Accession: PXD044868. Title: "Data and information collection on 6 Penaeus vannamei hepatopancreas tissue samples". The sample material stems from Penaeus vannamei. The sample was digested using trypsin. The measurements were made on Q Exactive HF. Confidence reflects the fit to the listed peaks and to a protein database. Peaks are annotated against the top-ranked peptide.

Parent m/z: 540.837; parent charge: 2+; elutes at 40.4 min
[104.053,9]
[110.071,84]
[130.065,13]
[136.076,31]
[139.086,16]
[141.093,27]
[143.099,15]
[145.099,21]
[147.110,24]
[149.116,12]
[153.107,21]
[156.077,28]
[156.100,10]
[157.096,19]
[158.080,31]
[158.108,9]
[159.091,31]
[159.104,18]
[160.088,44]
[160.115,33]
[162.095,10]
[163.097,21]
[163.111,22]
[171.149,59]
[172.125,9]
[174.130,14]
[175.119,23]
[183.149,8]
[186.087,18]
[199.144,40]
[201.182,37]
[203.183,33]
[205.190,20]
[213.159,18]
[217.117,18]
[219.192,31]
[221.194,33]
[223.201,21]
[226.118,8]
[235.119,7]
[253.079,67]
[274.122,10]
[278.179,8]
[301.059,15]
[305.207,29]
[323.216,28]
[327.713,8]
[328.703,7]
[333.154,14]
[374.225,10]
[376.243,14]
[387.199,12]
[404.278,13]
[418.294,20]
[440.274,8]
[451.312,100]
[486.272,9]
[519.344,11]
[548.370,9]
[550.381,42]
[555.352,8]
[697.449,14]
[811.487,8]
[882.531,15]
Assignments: 451.31 is y1; 550.38 is y2; 697.45 is y3; 811.49 is y4; 882.53 is y5; 199.14 is b2; 171.15 is a2; 305.21 is whole tag
Peptide: VVANFVK(+304.21)
Confidence: very high, 99%
Also possible: none found
Elemental formula: C44[13C]7H85N12[15N]O12; Theoretical neutral mass: 1079.6646 Da; Bond coverage: 5 of 6; Taxon: Penaeus vannamei